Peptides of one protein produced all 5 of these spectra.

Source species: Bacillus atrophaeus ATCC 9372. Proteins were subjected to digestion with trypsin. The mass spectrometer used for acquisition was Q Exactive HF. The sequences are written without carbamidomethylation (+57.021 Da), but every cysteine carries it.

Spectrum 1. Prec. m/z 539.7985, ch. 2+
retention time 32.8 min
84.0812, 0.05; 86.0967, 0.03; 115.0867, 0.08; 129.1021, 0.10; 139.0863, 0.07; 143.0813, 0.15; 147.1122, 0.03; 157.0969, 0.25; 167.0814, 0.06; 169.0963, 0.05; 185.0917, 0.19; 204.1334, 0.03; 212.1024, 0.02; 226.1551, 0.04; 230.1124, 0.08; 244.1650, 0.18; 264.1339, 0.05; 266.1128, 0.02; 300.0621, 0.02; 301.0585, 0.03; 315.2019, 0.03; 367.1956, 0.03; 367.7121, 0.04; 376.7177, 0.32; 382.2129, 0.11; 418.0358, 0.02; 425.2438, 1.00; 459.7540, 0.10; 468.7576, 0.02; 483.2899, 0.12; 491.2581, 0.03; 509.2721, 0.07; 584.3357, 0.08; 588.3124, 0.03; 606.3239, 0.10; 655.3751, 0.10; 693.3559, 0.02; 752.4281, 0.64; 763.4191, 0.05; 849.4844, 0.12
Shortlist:
1) AASPPATPAAPK - confident
What each peak is:
84.0812,Imm-K-NH3
115.0867,a2
129.1021,y1-H2O
143.0813,b2
147.1122,y1
157.0969,internal-SP-CO
167.0814,internal-SP-H2O
169.0963,internal-PA
185.0917,internal-SP
212.1024,b3-H2O
226.1551,y2-H2O
230.1124,b3
244.1650,y2
315.2019,y3
367.1956,internal-PPAT
367.7121,y8-H2O^2
376.7177,y8^2
425.2438,y9^2
459.7540,y10-H2O^2
468.7576,y10^2
483.2899,y5
509.2721,internal-PATPAA
584.3357,y6
655.3751,y7
693.3559,b8
752.4281,y8
849.4844,y9

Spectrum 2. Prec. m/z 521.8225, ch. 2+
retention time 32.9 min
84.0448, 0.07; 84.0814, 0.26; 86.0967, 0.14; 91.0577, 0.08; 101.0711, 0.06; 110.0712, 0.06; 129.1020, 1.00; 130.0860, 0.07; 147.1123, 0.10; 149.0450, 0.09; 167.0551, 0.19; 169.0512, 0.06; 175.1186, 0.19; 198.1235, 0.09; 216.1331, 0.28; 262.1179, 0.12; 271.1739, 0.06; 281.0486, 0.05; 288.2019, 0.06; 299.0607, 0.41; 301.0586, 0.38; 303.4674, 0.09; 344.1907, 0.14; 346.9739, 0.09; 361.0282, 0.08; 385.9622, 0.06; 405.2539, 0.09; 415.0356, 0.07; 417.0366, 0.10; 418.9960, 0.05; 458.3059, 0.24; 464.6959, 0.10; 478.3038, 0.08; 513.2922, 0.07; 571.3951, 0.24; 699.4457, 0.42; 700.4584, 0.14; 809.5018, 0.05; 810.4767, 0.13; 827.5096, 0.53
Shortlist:
1) SKQQLAVLR - confident
What each peak is:
84.0448,Imm-Q-NH3
84.0814,Imm-K-NH3
86.0967,Imm-L/I
101.0711,Imm-Q
175.1186,y1
198.1235,b2-H2O
216.1331,b2
271.1739,y2-NH3
288.2019,y2
344.1907,b3
458.3059,y4
478.3038,y8^2
571.3951,y5
699.4457,y6
810.4767,y7-NH3
827.5096,y7

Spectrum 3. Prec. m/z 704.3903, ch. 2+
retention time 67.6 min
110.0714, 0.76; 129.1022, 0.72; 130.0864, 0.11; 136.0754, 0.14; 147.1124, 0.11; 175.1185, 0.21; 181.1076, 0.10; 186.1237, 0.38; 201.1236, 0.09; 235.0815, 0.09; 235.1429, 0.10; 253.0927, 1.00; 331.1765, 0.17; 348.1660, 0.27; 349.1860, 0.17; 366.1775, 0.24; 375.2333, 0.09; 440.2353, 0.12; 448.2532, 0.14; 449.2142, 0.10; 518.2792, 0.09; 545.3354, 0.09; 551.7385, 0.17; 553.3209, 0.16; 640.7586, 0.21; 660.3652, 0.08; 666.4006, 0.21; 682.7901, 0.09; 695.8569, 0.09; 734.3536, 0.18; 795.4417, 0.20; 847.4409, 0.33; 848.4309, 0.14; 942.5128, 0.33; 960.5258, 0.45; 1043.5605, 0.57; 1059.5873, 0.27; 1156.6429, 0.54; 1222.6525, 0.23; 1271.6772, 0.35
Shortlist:
1) GKYVILTDEELK - confident
What each peak is:
129.1022,y1-H2O
130.0864,y1-NH3
136.0754,Imm-Y
147.1124,y1
186.1237,b2
331.1765,b3-H2O
349.1860,b3
448.2532,b4
518.2792,y4
734.3536,y6
847.4409,y7
942.5128,y8-H2O
960.5258,y8
1059.5873,y9
1222.6525,y10
Looks chimeric with: HDITFELIQHR [z=2] - y1 175.1185, b2 253.0927, b3 366.1775, y3 440.2353, y4 553.3209, y5 666.4006, y6 795.4417, y8 1043.5605, y9 1156.6429, y10 1271.6772

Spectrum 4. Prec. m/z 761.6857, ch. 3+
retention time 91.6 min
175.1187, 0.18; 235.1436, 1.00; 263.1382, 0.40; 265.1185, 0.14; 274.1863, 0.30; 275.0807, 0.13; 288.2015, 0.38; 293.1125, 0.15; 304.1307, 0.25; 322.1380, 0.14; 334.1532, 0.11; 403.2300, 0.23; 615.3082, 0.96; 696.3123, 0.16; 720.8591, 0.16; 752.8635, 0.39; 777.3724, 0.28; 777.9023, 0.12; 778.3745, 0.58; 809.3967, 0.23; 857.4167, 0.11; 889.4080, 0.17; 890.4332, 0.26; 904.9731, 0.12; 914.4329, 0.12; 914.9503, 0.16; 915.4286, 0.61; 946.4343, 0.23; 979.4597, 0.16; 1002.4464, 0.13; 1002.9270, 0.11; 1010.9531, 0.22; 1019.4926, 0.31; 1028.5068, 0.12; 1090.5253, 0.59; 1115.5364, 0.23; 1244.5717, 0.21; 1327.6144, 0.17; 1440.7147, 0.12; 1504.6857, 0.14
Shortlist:
1) VYENCILM(ox)ESIHYPDEVR - confident
What each peak is:
175.1187,y1
235.1436,a2
263.1382,b2
265.1185,internal-YE-CO
274.1863,y2
275.0807,internal-NC
293.1125,internal-YE
403.2300,y3
615.3082,y5
696.3123,y11^2
720.8591,y12-CH4SO^2
752.8635,y12^2
778.3745,y6
809.3967,y13^2
857.4167,y14-CH4SO^2
889.4080,y14^2
914.4329,y15-CH4SO^2
915.4286,y7
946.4343,y15^2
1002.4464,y16-NH3^2
1010.9531,y16^2
1028.5068,y8
1115.5364,y9
1244.5717,y10
1327.6144,y11-CH4SO
1440.7147,y12-CH4SO
1504.6857,y12

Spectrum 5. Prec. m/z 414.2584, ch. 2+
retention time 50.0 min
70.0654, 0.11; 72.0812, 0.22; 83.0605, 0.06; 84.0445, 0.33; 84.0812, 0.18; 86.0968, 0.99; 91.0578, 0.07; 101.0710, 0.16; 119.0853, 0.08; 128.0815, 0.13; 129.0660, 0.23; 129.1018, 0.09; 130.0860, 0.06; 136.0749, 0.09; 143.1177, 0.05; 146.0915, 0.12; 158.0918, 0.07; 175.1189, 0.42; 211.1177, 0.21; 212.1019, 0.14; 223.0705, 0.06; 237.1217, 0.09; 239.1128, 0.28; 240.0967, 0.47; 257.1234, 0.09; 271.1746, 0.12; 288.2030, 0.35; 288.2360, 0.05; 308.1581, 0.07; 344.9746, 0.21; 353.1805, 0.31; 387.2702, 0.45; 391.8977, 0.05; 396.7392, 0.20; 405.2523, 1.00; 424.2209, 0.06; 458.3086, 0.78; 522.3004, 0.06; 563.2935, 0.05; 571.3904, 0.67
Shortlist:
1) QQLAVLR - confident
What each peak is:
72.0812,Imm-V
84.0445,Imm-Q-NH3
86.0968,Imm-L/I
101.0710,a1
158.0918,y1-NH3
175.1189,y1
239.1128,b2-H2O
240.0967,b2-NH3
257.1234,b2
271.1746,y2-NH3
288.2030,y2
353.1805,b3-NH3
387.2702,y3
405.2523,p-H2O^2
424.2209,b4-NH3
458.3086,y4
522.3004,b5-H2O
571.3904,y5

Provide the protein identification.
Non-homologous end joining protein Ku (ku, A0ABN3Z7J4).

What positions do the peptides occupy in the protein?
GKYVILTDEELK (69-80), SKQQLAVLR (145-153), QQLAVLR (147-153), VYENCILMESIHYPDEVR (154-171), AASPPATPAAPK (265-276).

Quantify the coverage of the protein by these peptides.
Residue count: 51 covered of 294 total (17%).